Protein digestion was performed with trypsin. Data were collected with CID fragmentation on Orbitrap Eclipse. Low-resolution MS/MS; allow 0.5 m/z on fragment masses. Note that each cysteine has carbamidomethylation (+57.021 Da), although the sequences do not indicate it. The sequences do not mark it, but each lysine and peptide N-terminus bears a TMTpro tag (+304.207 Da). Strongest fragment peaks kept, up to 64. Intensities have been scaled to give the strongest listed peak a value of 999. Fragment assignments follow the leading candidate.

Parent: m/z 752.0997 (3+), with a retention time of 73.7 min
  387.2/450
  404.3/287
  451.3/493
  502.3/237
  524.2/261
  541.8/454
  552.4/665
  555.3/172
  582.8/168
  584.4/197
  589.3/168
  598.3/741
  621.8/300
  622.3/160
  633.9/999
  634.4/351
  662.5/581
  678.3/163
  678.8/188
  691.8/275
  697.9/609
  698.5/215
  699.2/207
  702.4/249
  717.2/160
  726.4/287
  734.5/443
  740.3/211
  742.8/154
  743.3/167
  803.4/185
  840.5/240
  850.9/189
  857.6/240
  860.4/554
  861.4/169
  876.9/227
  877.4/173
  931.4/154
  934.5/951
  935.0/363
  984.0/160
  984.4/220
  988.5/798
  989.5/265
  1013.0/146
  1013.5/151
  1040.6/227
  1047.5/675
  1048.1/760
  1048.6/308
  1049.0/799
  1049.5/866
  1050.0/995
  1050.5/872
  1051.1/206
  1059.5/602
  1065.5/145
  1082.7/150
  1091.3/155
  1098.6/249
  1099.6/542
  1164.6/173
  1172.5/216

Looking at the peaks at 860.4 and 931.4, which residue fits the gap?
The distance between the peaks is 71.0, which fits the residue mass of alanine (A), 71.0.

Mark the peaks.
b9^2 at 633.9, b16^2 at 934.5, y10 at 988.5, b8^2 at 598.3, b11^2 at 697.9, y11 at 1059.5, b10^2 at 662.5, y8 at 860.4, b7^2 at 541.8, y3 at 387.2, b12^2 at 726.4, y10 M+1 at 989.5, y6 at 702.4, b5 at 857.6, b5-17 at 840.5, y4 at 502.3, b18^2 at 1040.6, b15^2 at 876.9, b17^2 at 984.4, y12 at 1172.5, y7 at 803.4, y8 M+1 at 861.4, y9 at 931.4, b7 at 1082.7

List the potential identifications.
LRPSVPQLAGAGTAEDVLR
How sure: 99%

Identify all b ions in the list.
b5, b7, b8, b9, b10, b11, b12, b15, b16, b17 and b18.

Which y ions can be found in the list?
y3, y4, y6, y7, y8, y9, y10, y11 and y12.